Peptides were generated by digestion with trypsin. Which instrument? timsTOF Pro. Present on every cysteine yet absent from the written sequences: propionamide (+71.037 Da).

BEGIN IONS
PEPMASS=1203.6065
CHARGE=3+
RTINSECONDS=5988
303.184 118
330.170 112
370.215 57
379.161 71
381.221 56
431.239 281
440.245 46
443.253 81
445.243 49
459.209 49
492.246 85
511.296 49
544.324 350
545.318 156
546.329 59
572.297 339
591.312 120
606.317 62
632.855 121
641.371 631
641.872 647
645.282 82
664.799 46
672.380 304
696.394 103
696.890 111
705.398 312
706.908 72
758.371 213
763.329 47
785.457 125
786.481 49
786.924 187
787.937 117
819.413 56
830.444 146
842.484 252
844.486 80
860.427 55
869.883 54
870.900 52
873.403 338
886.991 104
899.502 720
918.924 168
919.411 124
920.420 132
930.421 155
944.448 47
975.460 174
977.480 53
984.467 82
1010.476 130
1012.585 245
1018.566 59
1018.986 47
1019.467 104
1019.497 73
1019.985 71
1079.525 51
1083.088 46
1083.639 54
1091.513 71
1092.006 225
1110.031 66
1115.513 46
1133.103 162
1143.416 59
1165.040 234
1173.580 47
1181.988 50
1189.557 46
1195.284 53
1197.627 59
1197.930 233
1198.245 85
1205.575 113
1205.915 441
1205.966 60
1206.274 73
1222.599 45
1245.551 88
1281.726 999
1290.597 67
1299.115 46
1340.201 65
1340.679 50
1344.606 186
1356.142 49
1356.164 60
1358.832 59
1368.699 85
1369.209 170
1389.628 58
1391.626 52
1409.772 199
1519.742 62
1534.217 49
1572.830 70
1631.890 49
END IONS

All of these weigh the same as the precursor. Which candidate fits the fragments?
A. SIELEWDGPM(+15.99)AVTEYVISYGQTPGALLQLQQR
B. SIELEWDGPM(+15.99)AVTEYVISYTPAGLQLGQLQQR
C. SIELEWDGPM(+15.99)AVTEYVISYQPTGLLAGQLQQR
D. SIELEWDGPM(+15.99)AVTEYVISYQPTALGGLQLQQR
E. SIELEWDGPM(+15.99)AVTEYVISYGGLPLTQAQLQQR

Option: D; peptide: SIELEWDGPM(+15.99)AVTEYVISYQPTALGGLQLQQR. Series b and y, matched ions: 21 for A, 22 for B, 23 for C, 27 for D and 20 for E.

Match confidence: 0.99
Peak assignments:
431.239: y3
544.324: y4
672.380: y5
785.457: y6
842.484: y7
899.502: y8
1012.585: y9
1083.639: y10
1281.726: y12
641.371: y12^2
1409.772: y13
705.398: y13^2
1572.830: y14
786.924: y14^2
830.444: y15^2
886.991: y16^2
1133.103: y20^2
1340.201: y24^2
1368.699: y25^2
330.170: b3
443.253: b4
572.297: b5
758.371: b6
873.403: b7
930.421: b8
1245.551: b11
1344.606: b12
632.855: y12-NH3^2
696.394: y13-H2O^2
696.890: y13-NH3^2
1197.930: parent-NH3^3
379.161: internal SYQ
492.246: internal ISYQ
641.872: y12^2 isotope
1369.209: y25^2 isotope